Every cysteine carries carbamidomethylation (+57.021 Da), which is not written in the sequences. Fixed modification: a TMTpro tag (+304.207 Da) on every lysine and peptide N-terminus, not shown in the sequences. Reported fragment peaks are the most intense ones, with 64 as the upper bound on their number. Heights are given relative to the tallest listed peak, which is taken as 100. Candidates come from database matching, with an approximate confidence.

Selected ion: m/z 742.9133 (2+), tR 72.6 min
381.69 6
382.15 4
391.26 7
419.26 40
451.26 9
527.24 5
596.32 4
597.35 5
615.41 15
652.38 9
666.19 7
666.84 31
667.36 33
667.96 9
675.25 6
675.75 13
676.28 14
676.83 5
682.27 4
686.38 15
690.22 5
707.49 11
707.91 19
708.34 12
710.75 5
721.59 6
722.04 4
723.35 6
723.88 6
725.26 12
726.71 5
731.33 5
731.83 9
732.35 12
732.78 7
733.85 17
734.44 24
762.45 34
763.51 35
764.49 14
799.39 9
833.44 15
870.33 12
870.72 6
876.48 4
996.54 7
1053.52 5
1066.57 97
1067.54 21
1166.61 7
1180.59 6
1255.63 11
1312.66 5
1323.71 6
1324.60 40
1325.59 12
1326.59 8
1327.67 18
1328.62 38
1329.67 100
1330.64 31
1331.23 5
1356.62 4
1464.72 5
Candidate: NPVAFYGLSGR (99%)
Chemical formula: C62[13C]7H106N16[15N]2O18; Explained intensity: 29%; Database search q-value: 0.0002; Protein: Hydrolase TatD (KY5_6937, A0A291QKI0); Precursor neutral mass: 1483.812 Da; Order not shown by the fragments: P2-V3, S9-R11
Marked peaks:
a1: 391.26
b1: 419.26
b3-H2O: 597.35
b3: 615.41
y6: 652.38
b4: 686.38
prec-H2O++: 733.85
y7: 799.39
b5: 833.44
y8: 870.33
b6: 996.54
b7: 1053.52
y10: 1066.57
y10 M+1: 1067.54
b8: 1166.61

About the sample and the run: Taxon: Streptomyces formicae. Experimental condition: material: whole-cell biomass; medium: SFM agar; time: 5 days growth. Proteins were proteolysed with trypsin. Run on Orbitrap Eclipse, fragmented with CID. Fragment tolerance: 0.5 m/z.